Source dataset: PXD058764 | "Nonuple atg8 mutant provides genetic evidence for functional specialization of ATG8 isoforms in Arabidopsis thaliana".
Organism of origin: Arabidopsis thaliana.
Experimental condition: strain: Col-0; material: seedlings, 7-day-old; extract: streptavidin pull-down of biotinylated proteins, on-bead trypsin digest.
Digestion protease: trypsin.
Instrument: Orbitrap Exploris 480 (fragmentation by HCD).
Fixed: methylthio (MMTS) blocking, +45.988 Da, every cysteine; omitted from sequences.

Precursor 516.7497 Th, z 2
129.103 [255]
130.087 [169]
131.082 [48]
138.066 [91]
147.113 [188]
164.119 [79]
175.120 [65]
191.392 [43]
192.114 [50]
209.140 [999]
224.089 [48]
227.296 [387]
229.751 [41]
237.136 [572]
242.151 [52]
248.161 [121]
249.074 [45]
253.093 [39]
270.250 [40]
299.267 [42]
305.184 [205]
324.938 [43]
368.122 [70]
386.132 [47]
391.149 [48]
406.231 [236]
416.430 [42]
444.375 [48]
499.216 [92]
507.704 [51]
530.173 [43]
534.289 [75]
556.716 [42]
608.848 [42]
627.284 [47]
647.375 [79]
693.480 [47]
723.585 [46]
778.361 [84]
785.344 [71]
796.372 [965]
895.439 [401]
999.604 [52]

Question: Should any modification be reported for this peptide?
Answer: No modification to report.

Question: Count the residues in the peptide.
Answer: 9 residues long.

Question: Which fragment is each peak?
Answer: y(1) +K (147.11), y(2) +T (248.16), y(3) +G (305.18), y(4) +T (406.23), y(5) +Q (534.29), y(6) +L (647.38), y(7) +C (796.37), y(8) +V (895.44), b(2) +HV (237.14), b(3) +C (386.13), b(4) +L (499.22), b(7) +QTG (785.34), y(1)-H2O (129.10), y(1)-NH3 (130.09), y(7)-H2O (778.36), b(3)-H2O (368.12), a(2) (209.14), internal LQ (242.15), internal VC (249.07), internal CLQ (391.15)

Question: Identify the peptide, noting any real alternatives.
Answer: HVCLQTGTK (prob. 0.99)